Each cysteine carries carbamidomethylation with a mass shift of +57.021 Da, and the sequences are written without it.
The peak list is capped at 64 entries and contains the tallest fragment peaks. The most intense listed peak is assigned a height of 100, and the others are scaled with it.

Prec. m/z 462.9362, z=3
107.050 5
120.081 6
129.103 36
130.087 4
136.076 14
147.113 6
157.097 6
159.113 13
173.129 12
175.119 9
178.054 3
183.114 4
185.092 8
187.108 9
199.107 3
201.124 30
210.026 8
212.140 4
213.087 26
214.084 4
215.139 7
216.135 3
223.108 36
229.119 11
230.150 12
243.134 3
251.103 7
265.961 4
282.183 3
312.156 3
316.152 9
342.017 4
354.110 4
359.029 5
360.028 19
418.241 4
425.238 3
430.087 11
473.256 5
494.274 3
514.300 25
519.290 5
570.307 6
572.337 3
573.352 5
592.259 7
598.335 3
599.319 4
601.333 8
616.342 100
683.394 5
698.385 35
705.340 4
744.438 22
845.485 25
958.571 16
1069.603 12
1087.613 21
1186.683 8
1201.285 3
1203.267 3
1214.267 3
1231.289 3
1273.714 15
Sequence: LSVELTKPTATAR
Probability correct: 99%
Other candidates: -
Modified residues: none | Cleavages seen: 10 of 12
Ion assignments: 159.113 is SV-CO internal, 173.129 is a2, 175.119 is y1, 183.114 is b2-H2O, 187.108 is SV internal, 199.107 is PT internal, 201.124 is b2, 212.140 is TK-H2O internal, 215.139 is LT internal, 229.119 is VE internal, 230.150 is TK internal, 243.134 is EL internal, 282.183 is b3-H2O, 316.152 is SVE internal, 418.241 is y4, 519.290 is y5, 598.335 is y6-H2O, 599.319 is y6-NH3, 616.342 is y6, 744.438 is y7, 845.485 is y8, 958.571 is y9, 1069.603 is y10-H2O, 1087.613 is y10, 1186.683 is y11, 1273.714 is y12

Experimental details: The proteins had been digested by trypsin. The software merged each recognised isotope cluster into one peak at charge 1.